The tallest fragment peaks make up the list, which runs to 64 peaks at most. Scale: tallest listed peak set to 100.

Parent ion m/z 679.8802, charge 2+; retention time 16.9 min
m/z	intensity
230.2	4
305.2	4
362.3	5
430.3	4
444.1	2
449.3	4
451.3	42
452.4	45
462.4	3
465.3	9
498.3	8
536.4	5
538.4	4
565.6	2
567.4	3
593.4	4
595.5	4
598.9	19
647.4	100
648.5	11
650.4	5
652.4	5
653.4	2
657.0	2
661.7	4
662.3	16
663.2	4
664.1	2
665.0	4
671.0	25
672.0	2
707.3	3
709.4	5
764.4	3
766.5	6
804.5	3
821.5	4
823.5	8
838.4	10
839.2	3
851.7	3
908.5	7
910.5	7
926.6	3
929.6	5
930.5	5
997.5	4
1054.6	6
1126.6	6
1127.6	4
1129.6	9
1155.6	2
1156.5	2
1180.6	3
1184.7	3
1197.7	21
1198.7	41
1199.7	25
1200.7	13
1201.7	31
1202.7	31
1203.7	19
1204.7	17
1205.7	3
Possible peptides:
#1 [+304.2071]-GSSGGGGGSK[+304.2071]	almost certain
Mods: a TMTpro tag on the N-terminus and a TMTpro tag on K10
Precursor mass error: +0.9 ppm
Share of listed intensity explained: 23%
Cleavages seen: 9 of 9
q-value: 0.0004
Protein: Protein canopy homolog 3 (Cnpy3, B2RYF8)
Residues: 234-243
Neutral mass: 1357.746 Da
Residues whose order the peaks leave open: none
Peak annotations: 362.3: b1 | 449.3: b2 | 451.3: y1 | 536.4: b3 | 538.4: y2 | 593.4: b4 | 595.5: y3 | 650.4: b5 | 652.4: y4 | 653.4: y4 isotope | 671.0: prec-H2O(2+) | 707.3: b6 | 709.4: y5 | 764.4: b7 | 766.5: y6 | 821.5: b8 | 823.5: y7 | 908.5: b9 | 910.5: y8 | 997.5: y9

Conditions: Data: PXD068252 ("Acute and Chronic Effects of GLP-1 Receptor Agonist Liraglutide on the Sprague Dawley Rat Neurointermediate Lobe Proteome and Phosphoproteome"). Taxon: Rattus norvegicus. Sample details: material: neurointermediate lobe of pituitary; strain: Sprague Dawley; fraction: 10. Digestion was done with trypsin. Tandem mass spectra were obtained on Orbitrap Fusion Lumos by means of CID fragmentation. The fragment scans are low resolution (about ±0.5 m/z).